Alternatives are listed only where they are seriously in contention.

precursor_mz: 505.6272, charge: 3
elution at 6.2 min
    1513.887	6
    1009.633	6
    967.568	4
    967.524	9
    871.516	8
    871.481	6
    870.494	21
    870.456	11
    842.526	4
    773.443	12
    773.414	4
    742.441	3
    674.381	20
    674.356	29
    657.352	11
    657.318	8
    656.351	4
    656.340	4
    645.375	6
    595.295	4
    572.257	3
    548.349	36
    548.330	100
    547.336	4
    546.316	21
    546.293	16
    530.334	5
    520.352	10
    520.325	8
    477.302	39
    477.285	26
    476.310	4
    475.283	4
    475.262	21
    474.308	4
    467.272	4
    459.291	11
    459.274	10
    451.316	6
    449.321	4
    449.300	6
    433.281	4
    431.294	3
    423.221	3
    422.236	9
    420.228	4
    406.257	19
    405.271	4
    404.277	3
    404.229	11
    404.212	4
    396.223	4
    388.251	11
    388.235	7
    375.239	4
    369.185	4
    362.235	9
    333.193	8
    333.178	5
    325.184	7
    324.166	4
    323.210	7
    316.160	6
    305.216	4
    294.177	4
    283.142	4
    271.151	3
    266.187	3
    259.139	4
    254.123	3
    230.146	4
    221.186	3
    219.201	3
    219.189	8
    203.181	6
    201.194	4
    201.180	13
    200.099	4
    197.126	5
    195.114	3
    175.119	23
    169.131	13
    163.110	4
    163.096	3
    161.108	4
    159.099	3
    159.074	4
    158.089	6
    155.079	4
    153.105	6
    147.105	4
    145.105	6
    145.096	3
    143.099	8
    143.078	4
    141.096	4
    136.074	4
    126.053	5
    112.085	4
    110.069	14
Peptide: [+304.2054]-TAAPPVQAAAGTR
Reliability: confident, 99%
Other candidates: none
PTMs: an iTRAQ 8-plex tag on the N-terminus
Chemical formula: C58[13C]7H111N20[15N]O20
Calculated mass: 1513.8519 Da
Mass error: +5.2 ppm
Share of listed intensity explained: 43%
Bond coverage: 11 of 12
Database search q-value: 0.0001
Order taken from the database: G11-T12
Ion assignments: 112.085 is R-NH3 immonium, 175.119 is y1, 259.139 is y2-NH3, 316.160 is y3-NH3, 325.184 is int. PVQ, 333.193 is y3, 396.223 is int. PVQA, 404.229 is y4, 406.257 is b1, 422.236 is int. PPVQ, 449.300 is a2, 459.291 is b2-H2O, 475.262 is y5, 477.302 is b2, 530.334 is b3-H2O, 546.293 is y6, 548.330 is b3, 645.375 is b4, 656.351 is y7-H2O, 674.356 is y7, 742.441 is b5, 773.414 is y8, 870.494 is y9, 967.524 is y10

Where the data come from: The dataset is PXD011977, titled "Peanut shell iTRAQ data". Organism: Arachis hypogaea. Conditions of this sample: run type: fraction series; material: shell; extract: high-pH reversed-phase peptide fraction; itraq channels: mixed treatment conditions. Proteins were digested with trypsin. Data acquired on TripleTOF 5600.